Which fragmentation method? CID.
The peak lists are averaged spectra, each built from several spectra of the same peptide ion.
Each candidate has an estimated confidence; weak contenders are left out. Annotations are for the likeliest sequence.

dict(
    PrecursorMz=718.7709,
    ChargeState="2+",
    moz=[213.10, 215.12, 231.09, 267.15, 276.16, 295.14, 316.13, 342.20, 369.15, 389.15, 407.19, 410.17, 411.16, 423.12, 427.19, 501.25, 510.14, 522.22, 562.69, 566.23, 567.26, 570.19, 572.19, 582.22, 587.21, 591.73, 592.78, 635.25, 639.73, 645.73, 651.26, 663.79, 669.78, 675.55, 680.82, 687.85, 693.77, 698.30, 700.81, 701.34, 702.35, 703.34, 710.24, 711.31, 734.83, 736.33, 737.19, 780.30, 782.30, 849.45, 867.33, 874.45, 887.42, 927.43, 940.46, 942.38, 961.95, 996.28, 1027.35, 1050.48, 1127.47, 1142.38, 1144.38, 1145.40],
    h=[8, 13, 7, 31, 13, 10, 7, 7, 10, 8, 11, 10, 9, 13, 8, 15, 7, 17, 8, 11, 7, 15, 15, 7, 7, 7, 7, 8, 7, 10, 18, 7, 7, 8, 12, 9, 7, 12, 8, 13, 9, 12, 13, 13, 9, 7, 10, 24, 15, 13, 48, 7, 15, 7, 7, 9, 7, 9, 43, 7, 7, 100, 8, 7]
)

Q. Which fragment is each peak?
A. 407.19 [y3]; 522.22 [y4]; 651.26 [y5]; 780.30 [y6]; 867.33 [y7]; 1027.35 [y8]; 1142.38 [y9]; 295.14 [b2]; 410.17 [b3]; 570.19 [b4]; 562.69 [y9-H2O^2]; 267.15 [a2]; 710.24 [p-NH3^2]

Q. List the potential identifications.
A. FFDC[Carbamidomethyl]SEEDMEK
Certainty: confident

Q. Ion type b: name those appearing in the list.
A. b2, b3 and b4.